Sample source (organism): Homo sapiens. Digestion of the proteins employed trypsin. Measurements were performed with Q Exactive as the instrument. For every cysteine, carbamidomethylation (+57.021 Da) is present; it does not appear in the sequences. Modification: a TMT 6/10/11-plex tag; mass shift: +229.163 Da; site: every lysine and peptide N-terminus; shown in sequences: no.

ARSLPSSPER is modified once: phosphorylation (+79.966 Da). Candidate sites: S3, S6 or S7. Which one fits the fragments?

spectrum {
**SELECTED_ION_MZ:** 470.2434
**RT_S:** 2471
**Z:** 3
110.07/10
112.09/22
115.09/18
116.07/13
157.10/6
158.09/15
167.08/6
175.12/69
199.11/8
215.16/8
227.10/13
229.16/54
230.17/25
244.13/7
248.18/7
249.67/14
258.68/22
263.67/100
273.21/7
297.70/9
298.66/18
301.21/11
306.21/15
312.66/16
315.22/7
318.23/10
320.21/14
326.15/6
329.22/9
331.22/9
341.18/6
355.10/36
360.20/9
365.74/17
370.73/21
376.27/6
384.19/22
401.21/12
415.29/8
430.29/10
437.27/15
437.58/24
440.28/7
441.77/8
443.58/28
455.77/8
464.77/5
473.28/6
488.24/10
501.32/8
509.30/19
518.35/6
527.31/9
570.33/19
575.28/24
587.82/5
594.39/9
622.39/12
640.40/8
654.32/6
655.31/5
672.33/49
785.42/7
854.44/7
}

The ion evidence from b3(2+) at 312.66, y5 at 575.28 and y6 at 672.33 matches a modified S3 and not a modification on S6. The fragment evidence, b3(2+) at 312.66, y5 at 575.28 and y6 at 672.33, agrees with S3 but not with S7. The site is S3, and the peptide is written ARS(+79.97)LPSSPER.

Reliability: 99%
Peaks accounted for: 263.67 = b3-98(2+) | 175.12 = y1 | 229.16 = b2(2+) | 672.33 = y6 | 230.17 = whole tag | 437.58 = precursor-98(3+) | 575.28 = y5 | 112.09 = immonium R-17 | 384.19 = y3-17 | 312.66 = b3(2+) | 158.09 = y1-17 | 320.21 = b4-98(2+) | 227.10 = PE internal | 401.21 = y3 | 301.21 = b1 | 488.24 = y4 | 455.77 = b7-98(2+) | 199.11 = PE-28 internal | 273.21 = a1 | 785.42 = y7 | 440.28 = b2-17 | 854.44 = y8-98 | 654.32 = y6-18 | 655.31 = y6-17